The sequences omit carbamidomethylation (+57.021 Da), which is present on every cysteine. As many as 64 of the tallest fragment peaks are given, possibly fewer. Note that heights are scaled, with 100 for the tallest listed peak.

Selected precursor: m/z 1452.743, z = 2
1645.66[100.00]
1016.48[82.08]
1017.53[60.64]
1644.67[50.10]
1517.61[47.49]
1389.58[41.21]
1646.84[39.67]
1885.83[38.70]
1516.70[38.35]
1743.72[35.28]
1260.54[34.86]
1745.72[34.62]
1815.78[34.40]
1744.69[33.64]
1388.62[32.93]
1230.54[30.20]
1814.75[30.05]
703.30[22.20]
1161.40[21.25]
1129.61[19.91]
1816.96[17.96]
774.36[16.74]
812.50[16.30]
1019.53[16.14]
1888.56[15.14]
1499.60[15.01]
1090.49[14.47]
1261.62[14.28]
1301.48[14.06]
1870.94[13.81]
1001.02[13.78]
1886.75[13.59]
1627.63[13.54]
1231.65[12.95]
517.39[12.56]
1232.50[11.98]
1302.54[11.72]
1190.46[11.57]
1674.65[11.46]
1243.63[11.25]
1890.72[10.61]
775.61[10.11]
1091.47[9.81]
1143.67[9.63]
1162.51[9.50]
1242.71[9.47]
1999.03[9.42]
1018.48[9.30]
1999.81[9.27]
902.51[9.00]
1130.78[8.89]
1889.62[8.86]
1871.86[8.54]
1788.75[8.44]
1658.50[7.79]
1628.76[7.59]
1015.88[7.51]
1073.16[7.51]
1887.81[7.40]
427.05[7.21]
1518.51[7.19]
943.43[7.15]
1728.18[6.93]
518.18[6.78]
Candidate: FASGSQAEQLAAVQQSATINQAWQTLR
Estimated confidence: 99%
Modified residues: none | Formula: C125H198N38O42 | Calculated monoisotopic mass: 2903.4526 Da | Share of listed intensity explained: 60% | Backbone bonds with an ion: 14 of 26 | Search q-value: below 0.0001 | From protein: Co-chaperone protein HscB (hscB, P0A6M1) | Location: 36-62 | Organism: Escherichia coli | Precursor neutral mass: 2903.471 Da | Order not fixed by the main ion series: F1-Q9, Q15-S16, Q24-R27
Assignments:
  517.39 y4+
  703.30 y5+
  774.36 y6+
  902.51 y7+
  943.43 y17++
  1016.48 y8+
  1017.53 y8+ 13C
  1019.53 b10+
  1090.49 b11+
  1091.47 b11+ 13C
  1129.61 y9+
  1130.78 y9+ 13C
  1161.40 b12+
  1162.51 b12+ 13C
  1230.54 y10+
  1231.65 y10+ 13C
  1260.54 b13+
  1261.62 b13+ 13C
  1301.48 y11+
  1302.54 y11+ 13C
  1388.62 y12+ or b14+
  1499.60 b15-NH3+
  1516.70 y13+
  1644.67 y14+
  1674.65 b17+
  1743.72 y15+
  1744.69 y15+ 13C
  1814.75 y16+
  1815.78 y16+ 13C
  1870.94 b19-H2O+
  1885.83 y17+
  1886.75 y17+ 13C
  1999.03 y18+

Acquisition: The origin of the sample is Escherichia coli. Recorded for this sample: material: cells. Proteolytic enzyme: trypsin. Data were collected with CID fragmentation on LTQ Orbitrap Elite. Fragments were measured at unit resolution, so match them within 0.5 m/z.